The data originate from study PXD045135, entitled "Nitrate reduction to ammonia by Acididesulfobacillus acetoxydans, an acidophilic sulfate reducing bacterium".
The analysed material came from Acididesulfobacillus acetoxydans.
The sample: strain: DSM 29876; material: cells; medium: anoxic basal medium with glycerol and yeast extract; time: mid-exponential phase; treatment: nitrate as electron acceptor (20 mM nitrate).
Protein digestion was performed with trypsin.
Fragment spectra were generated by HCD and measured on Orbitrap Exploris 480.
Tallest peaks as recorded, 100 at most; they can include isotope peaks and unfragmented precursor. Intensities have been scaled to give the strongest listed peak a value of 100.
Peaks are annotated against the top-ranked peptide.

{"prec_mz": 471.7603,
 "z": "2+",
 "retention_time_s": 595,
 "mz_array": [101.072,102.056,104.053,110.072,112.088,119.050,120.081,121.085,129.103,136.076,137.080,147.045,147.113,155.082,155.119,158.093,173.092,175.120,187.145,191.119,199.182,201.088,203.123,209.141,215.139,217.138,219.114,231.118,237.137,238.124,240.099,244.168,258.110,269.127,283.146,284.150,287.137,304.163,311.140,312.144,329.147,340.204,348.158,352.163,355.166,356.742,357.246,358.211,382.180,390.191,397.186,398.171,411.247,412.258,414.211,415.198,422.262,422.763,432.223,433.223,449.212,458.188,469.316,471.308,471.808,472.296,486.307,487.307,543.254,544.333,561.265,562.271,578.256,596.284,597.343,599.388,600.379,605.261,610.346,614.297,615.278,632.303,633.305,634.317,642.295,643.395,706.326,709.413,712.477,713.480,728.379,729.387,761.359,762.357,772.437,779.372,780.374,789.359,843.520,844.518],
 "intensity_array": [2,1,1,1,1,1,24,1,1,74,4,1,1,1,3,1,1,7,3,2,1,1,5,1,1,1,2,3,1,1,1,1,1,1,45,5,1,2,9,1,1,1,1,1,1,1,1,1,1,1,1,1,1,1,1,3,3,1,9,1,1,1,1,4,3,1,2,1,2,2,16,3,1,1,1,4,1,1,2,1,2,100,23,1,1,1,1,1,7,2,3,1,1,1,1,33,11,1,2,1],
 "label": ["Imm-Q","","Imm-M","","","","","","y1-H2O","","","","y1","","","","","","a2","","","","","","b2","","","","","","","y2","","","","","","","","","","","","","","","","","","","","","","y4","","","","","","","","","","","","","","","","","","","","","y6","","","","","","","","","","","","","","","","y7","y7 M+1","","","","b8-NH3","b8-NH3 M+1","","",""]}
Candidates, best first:
#1 TLMGQPAPK (very likely)
Mods: none
Calculated mass: 941.5004 Da
Cleavages seen: 5 of 8
Protein's organism: Acididesulfobacillus acetoxydans
Precursor neutral mass: 941.506 Da
Apparently also in the isolation window: HVDPEQVAQHVR, 3+, precursor 472.25. Ions: 175.120 y1, 237.137 b2, 352.163 b3, 411.247 y3, 449.212 b4, 578.256 b5, 610.346 y5, 709.413 y6